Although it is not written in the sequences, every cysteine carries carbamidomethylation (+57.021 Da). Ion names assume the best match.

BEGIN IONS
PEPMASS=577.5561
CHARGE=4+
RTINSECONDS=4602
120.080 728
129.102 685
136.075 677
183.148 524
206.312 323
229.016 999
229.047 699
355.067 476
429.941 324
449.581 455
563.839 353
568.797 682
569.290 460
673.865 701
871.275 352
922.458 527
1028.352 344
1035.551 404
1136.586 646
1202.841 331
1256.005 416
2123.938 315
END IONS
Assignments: 120.080: imm(F) | 673.865: y11 2+ | 568.797: y9 2+ | 136.075: imm(Y) | 1136.586: y9 | 922.458: y7 | 449.581: y11 3+
Possible sequences:
* KHSQFIGYPITLFVEKERD, probability 0.60
* other, probability 0.40
Measured neutral mass: 2306.195 Da

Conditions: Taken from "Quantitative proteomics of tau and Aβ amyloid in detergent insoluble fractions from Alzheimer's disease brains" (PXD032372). Taxon: Homo sapiens. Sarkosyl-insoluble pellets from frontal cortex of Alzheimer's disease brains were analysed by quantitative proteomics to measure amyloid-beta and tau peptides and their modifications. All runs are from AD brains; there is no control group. Proteolysis: Lys-N. How were the spectra acquired? On Orbitrap Eclipse, using HCD.